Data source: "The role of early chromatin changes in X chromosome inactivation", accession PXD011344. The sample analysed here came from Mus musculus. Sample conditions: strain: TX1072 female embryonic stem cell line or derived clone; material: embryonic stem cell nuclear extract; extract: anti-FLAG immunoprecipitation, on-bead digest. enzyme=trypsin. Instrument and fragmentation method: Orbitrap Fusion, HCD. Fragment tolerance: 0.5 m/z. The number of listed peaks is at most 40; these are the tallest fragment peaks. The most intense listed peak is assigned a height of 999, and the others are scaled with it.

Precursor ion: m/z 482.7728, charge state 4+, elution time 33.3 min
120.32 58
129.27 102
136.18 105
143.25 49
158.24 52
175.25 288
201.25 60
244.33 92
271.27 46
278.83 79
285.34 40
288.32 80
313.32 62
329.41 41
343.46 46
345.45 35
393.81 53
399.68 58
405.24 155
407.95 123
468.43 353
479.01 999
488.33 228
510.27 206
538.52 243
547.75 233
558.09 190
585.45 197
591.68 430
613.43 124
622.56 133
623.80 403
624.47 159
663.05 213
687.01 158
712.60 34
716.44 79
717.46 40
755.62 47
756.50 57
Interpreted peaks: {"y15^3+": 591.68, "y1": 175.25, "b14^3+": 547.75, "y4": 488.33, "b15^3+ or y15-18^3+": 585.45, "y9^2+": 558.09, "y11^2+": 687.01, "b10^3+": 405.24, "y10^2+": 622.56, "y10-18^2+": 613.43, "b7^2+": 407.95, "a1": 129.27, "y2": 288.32, "b5^2+": 278.83, "y6": 716.44, "b3": 313.32, "y1-17": 158.24, "b13-18^2+": 755.62, "b6^2+": 343.46, "y2-17": 271.27, "a3": 285.34, "y6 iso1": 717.46}
Best match: RGVSREEIEREVSILR
How sure: 0.99
Mods: none; Elemental formula: C80H142N28O27; Precursor error: +1.1 ppm; Bond coverage: 9 of 15; From protein: Death-associated protein kinase 3 (Dapk3, O54784); Protein's organism: Mus musculus; Neutral mass: 1927.062 Da; Residues the ladder does not order: G2-V3, S4-R5, I8-R10, E11-V12, S13-I14